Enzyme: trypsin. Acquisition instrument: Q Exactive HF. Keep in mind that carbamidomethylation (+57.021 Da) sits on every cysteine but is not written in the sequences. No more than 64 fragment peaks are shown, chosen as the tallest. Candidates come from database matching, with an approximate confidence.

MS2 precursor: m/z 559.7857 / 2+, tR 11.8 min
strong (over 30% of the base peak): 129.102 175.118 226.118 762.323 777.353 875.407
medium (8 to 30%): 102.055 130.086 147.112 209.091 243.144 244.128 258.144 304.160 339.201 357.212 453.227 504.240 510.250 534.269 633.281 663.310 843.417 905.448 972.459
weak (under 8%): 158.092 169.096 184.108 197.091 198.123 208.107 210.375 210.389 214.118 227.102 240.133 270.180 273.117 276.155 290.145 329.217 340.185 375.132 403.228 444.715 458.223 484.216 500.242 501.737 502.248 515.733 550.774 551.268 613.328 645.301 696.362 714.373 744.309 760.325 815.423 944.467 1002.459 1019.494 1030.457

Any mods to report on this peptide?
No reportable modification.

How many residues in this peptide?
The peptide is 9 residues long.

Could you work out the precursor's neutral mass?
Result 1117.557 Da; calc: (m/z − 1.00728) × 2.

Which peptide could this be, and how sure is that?
VNKNEMIDR
Confidence: high, 99%

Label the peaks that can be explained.
y(6) (777.353), y(1) (175.118), y(7) (905.448), y(5) (663.310), y(7)++ (453.227), y(4) (534.269), y(8)++ (510.250), Imm-E (102.055), y(8)-NH3++ (501.737), y(3) (403.228), p-NH3++ (551.268), y(8) (1019.494), y(6)-NH3 (760.325), y(7)-NH3++ (444.715), b(2) (214.118), y(2) (290.145), y(1)-NH3 (158.092), int. NEM (375.132), y(8)-NH3 (1002.459), p-H2O++ (550.774), y(5)-H2O (645.301), b(2)-NH3 (197.091), y(2)-NH3 (273.117)

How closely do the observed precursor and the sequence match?
The theoretical value, m/z 559.7848, yields a relative error of +1.7 ppm.

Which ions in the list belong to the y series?
y1, y2, y3, y4, y5, y6, y7 and y8.

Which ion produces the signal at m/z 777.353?
m/z 777.353 is identified as y(6), representing the last 6 residues (NEMIDR), charge 1+.